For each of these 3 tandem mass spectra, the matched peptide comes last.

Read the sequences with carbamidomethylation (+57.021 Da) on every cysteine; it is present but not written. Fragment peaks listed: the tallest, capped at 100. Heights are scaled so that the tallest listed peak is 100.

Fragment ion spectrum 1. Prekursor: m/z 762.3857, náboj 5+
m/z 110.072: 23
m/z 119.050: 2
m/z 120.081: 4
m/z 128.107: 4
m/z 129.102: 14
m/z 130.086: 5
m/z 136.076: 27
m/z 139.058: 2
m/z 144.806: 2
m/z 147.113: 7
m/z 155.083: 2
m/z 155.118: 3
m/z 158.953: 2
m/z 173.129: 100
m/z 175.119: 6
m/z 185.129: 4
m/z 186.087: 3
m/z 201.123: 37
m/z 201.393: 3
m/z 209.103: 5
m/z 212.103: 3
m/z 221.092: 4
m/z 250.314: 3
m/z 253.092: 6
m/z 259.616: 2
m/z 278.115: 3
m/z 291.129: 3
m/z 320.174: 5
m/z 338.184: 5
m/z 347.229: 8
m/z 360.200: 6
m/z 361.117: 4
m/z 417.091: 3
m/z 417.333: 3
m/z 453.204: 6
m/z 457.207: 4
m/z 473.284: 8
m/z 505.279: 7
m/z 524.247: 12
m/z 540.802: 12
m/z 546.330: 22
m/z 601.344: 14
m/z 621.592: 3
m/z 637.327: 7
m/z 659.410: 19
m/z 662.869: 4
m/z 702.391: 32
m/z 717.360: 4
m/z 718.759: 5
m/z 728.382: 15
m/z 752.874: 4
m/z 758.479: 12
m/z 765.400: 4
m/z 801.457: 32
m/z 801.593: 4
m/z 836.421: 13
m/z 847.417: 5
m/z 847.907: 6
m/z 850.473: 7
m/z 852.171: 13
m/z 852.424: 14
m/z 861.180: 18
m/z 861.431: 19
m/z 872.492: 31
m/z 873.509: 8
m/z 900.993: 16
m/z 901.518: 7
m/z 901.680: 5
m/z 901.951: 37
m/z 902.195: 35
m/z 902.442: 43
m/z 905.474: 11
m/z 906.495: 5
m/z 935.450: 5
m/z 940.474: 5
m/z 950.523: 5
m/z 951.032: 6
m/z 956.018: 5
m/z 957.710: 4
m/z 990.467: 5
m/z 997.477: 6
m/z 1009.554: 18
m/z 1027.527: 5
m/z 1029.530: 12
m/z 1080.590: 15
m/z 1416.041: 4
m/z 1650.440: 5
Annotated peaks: y1 at 175.12 | y3 at 360.20 | y4 at 473.28 | y5 at 601.34 | y6 at 702.39 | y7 at 801.46 | y8 at 872.49 | y9 at 1009.55 | y9(2+) at 505.28 | y10 at 1080.59 | y10(2+) at 540.80 | y12(2+) at 662.87 | y13(2+) at 728.38 | y15(2+) at 836.42 | b2 at 185.13 | int. YGG at 278.12 | Imm-H at 110.07 | Imm-Y at 136.08
Candidates:
1) ALCVLAQTVKDSRTVYGGGCSEMLMAHAVTQLANR	probable
PTMs: only the fixed ones | Precursor error: +6.1 ppm | Cleavages seen: 13 of 34 | Protein: T-complex protein 1 subunit beta (CCT2, P78371) | Location: 393-427

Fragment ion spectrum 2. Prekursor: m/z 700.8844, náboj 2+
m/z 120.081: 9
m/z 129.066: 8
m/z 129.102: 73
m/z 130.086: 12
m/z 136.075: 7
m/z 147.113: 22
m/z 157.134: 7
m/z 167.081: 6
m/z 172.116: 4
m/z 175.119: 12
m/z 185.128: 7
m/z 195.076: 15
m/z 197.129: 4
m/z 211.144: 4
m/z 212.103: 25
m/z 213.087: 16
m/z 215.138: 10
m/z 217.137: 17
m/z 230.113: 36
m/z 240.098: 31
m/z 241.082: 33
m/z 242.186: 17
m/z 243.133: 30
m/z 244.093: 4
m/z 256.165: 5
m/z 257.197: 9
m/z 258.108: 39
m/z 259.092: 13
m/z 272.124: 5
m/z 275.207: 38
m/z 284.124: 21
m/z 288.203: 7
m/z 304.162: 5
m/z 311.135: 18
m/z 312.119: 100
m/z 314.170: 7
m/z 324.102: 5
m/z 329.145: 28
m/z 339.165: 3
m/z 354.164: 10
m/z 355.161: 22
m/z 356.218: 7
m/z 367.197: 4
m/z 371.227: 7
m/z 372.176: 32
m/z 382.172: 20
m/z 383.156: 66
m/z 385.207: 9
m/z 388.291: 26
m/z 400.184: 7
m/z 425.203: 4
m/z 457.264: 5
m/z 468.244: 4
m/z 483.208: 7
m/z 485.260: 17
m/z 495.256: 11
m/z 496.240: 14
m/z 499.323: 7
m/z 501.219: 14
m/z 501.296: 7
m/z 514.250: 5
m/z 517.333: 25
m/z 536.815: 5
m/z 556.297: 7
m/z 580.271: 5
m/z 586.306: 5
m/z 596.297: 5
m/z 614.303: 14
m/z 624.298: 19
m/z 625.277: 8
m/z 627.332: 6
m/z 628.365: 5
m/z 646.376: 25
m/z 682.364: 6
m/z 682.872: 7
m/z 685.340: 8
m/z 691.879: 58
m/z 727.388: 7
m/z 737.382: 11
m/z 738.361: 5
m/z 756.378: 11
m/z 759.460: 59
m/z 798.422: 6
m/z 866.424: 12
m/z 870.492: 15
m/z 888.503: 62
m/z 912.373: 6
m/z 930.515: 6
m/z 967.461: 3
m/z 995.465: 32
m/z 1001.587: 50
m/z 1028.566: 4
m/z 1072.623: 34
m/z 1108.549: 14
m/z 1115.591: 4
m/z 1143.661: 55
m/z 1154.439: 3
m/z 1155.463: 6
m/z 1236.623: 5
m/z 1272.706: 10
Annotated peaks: y1 at 147.11 | y2 at 275.21 | y3 at 388.29 | y4 at 517.33 | y5 at 646.38 | y6 at 759.46 | y7 at 888.50 | y8 at 1001.59 | y8(2+) at 501.30 | y9 at 1072.62 | y9(2+) at 536.82 | y10 at 1143.66 | y11 at 1272.71 | b2 at 258.11 | b3 at 329.15 | b4 at 400.18 | y1-18 at 129.10 | y1-17 at 130.09 | y2-18 at 257.20 | y4-18 at 499.32 | y5-18 at 628.37 | y6-18(2+) at 371.23 | y7-18 at 870.49 | b2-18 at 240.10 | b2-17 at 241.08 | b3-18 at 311.14 | b3-17 at 312.12 | b4-18 at 382.17 | b4-17 at 383.16 | b5-18 at 495.26 | b5-17 at 496.24 | b6-18 at 624.30 | b6-17 at 625.28 | b7-18 at 737.38 | b7-17 at 738.36 | b8-18 at 866.42 | b9-18 at 995.47 | b10-18 at 1108.55 | a2 at 230.11 | precursor-18(2+) at 691.88 | int. AL-28 at 157.13 | int. AL at 185.13 | int. LE-28 at 215.14 | int. LK at 242.19 | int. LE at 243.13 | int. AAL at 256.17 | int. EE at 259.09 | int. EAA at 272.12 | int. ALE at 314.17 | int. ELE-18 at 354.16 | int. LEL at 356.22 | int. ELE at 372.18 | int. EAAL at 385.21 | int. LELE at 485.26 | int. ELEE at 501.22
Candidates:
1) QEAALELEELKK	confident
PTMs: none | Precursor error: -1.2 ppm | Cleavages seen: 11 of 11 | Protein: Caldesmon (CALD1, Q05682) | Location: 559-570

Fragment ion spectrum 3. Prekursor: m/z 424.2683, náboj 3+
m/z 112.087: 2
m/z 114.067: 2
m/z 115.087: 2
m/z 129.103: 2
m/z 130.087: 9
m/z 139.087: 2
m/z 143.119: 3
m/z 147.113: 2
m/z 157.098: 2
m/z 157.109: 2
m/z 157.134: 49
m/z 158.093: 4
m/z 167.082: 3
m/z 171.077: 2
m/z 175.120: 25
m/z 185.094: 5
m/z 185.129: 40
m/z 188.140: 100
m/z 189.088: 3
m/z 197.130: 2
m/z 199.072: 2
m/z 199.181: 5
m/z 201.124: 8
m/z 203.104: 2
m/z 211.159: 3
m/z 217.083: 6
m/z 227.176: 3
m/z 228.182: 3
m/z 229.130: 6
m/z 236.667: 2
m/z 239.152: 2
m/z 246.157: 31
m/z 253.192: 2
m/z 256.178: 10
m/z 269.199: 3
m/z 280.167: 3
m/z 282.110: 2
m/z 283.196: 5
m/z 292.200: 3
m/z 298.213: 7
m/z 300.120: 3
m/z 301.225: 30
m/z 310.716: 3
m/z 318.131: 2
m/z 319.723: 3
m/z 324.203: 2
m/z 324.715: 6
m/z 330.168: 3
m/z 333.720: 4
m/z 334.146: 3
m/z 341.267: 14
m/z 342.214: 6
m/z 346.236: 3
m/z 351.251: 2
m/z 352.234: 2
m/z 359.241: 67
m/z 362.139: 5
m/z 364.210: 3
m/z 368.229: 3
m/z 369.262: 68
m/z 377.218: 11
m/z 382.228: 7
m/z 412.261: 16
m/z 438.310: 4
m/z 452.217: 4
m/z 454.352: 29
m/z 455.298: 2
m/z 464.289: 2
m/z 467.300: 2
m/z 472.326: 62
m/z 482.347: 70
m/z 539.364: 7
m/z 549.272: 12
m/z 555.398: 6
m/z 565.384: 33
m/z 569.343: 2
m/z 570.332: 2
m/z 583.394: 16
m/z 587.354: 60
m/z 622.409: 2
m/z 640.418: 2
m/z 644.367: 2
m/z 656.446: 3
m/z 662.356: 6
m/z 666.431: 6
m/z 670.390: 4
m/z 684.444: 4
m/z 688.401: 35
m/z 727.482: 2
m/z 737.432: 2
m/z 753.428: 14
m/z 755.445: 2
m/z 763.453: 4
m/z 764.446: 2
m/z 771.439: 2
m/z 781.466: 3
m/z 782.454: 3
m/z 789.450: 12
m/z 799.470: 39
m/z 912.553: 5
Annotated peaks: y1 at 175.12 | y2 at 246.16 | y3 at 359.24 | y4 at 472.33 | y4(2+) at 236.67 | y5 at 587.35 | y6 at 688.40 | y7 at 789.45 | b2 at 256.18 | b3 at 369.26 | b4 at 482.35 | b5 at 583.39 | b5(2+) at 292.20 | b6 at 684.44 | b7 at 799.47 | b8 at 912.55 | y1-18 at 157.11 | y1-17 at 158.09 | y2-17 at 229.13 | y3-17 at 342.21 | y4-17 at 455.30 | y5-18 at 569.34 | y5-17 at 570.33 | y6-18 at 670.39 | y7-18 at 771.44 | b2-17 at 239.15 | b3-18 at 351.25 | b3-17 at 352.23 | b5-18 at 565.38 | b5-18(2+) at 283.20 | b6-18 at 666.43 | b6-18(2+) at 333.72 | b7-18 at 781.47 | a2 at 228.18 | a3 at 341.27 | a4 at 454.35 | a5 at 555.40 | a6 at 656.45 | int. LA-28 at 157.13 | int. TT-18 at 185.09 | int. LA at 185.13 | int. TD-28 at 189.09 | int. TD-18 at 199.07 | int. LI-28 at 199.18 | int. TT at 203.10 | int. TD at 217.08 | int. LI at 227.18 | int. LLA at 298.21 | int. TTD-18 at 300.12 | int. TTD at 318.13 | int. TDL at 330.17 | Imm-R-17 at 112.09
Candidates:
1) RVLITTDLLAR	confident
PTMs: none | Precursor error: +4.9 ppm | Cleavages seen: 9 of 10

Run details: The biological source of the sample is Homo sapiens. Fragmentation | HCD.